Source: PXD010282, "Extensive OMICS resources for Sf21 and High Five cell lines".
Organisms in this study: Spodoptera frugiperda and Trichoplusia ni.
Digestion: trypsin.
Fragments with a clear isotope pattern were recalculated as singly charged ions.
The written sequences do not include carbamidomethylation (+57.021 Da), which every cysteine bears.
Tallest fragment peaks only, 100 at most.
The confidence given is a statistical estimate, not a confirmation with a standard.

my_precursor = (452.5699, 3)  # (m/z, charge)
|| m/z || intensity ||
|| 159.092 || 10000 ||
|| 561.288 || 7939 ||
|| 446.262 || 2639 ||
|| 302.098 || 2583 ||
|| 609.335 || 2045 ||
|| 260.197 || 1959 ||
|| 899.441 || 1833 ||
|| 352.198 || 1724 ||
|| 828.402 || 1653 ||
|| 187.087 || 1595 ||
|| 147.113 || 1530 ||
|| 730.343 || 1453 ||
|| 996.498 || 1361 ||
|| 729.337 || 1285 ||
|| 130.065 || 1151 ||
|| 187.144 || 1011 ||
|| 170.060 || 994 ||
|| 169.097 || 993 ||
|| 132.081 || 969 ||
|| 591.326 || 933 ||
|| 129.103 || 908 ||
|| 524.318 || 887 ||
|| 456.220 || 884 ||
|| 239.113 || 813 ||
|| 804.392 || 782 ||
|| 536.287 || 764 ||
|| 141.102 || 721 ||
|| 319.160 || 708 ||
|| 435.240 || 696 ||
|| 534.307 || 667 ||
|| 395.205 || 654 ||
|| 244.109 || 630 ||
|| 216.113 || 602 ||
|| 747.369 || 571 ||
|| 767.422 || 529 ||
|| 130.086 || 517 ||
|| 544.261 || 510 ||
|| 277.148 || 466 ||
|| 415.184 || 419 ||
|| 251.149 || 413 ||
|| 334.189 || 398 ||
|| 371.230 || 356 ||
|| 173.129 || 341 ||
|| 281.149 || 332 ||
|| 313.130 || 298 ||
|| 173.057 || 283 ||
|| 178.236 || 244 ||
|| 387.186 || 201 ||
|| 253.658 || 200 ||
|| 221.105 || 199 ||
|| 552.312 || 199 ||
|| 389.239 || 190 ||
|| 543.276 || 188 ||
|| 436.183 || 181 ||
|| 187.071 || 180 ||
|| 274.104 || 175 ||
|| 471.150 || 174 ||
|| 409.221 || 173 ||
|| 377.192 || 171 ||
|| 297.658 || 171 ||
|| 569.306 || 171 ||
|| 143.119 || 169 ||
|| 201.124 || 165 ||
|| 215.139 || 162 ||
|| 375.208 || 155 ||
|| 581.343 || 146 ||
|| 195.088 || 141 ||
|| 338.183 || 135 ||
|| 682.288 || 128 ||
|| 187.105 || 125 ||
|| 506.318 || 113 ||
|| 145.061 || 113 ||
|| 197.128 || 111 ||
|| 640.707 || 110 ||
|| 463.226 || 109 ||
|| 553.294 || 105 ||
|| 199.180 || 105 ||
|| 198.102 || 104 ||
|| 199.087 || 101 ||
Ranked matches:
#1 TLHTVGWN[Deamidated]GEIK (uncertain)
#2 TLHTVGWN[Deamidated]GELK (uncertain)
I/L variants: identical fragment masses.
Measured neutral mass: 1354.688 Da
Peak annotations for the leading candidate: 159.092 is W immonium | 561.288 is y5 | 446.262 is y4 | 302.098 is internal-N[Deamidated]GE | 609.335 is b6 | 260.197 is y2 | 352.198 is b3 | 147.113 is y1 | 730.343 is y6-NH3 | 187.144 is a2 | 591.326 is b6-H2O | 129.103 is y1-H2O | 524.318 is a5 | 239.113 is internal-HT | 804.392 is y7 | 435.240 is b4-H2O | 534.307 is b5-H2O | 395.205 is internal-HTVG | 244.109 is internal-GW | 216.113 is internal-GW-CO | 747.369 is y6 | 130.086 is y1-NH3 | 544.261 is y5-NH3 | 415.184 is internal-N[Deamidated]GEI | 251.149 is internal-LH | 334.189 is b3-H2O | 371.230 is y3-H2O | 173.129 is internal-TV-CO | 281.149 is y5++ | 173.057 is internal-N[Deamidated]G | 221.105 is internal-HT-H2O | 552.312 is b5 | 389.239 is y3 | 543.276 is y5-H2O | 187.071 is internal-GE | 201.124 is internal-TV | 215.139 is b2 | 581.343 is a6 | 338.183 is internal-HTV | 145.061 is internal-N[Deamidated]G-CO | 197.128 is b2-H2O